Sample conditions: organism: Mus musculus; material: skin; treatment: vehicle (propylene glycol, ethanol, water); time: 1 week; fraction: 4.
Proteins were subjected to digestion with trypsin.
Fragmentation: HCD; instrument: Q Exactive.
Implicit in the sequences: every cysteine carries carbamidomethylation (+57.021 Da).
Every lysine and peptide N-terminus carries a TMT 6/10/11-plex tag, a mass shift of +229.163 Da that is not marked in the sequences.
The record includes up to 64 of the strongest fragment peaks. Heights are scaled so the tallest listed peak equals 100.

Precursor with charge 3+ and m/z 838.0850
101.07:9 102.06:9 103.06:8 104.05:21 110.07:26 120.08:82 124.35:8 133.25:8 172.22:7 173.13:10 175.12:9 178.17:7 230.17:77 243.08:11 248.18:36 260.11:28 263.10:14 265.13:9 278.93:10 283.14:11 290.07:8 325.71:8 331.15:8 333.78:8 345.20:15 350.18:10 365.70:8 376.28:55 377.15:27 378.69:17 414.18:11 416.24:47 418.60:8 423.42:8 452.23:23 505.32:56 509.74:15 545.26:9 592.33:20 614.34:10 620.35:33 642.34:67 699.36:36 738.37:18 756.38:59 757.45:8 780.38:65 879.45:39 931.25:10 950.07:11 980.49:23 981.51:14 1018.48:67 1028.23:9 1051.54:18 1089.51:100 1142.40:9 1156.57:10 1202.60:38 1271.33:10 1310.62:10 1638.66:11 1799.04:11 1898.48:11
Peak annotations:
376.28 y1 +K
505.32 y2 +E
620.35 y3 +D
780.38 y4 +C
879.45 y5 +V
980.49 y6 +T
1051.54 y7 +A
345.20 b1 +D
416.24 b2 +A
642.34 b4 +PE
699.36 b5 +G
756.38 b6 +G
1018.48 b8 +FD
1089.51 b9 +A
1202.60 b10 +I
738.37 b6-18
614.34 a4
260.11 MQ internal
263.10 FD internal
331.15 MQA internal
377.15 GGFD internal
101.07 Imm-Q
102.06 Imm-E
104.05 Imm-M
120.08 Imm-F
230.17 whole tag
Suggested sequence: DAPEGGFDAIMQATVCDEK
Chance of being right: 0.99
Error: +12.1 ppm; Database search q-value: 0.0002; Observed mass: 2511.233 Da; Order taken from the database: P3-E4, F7-D8, M11-Q12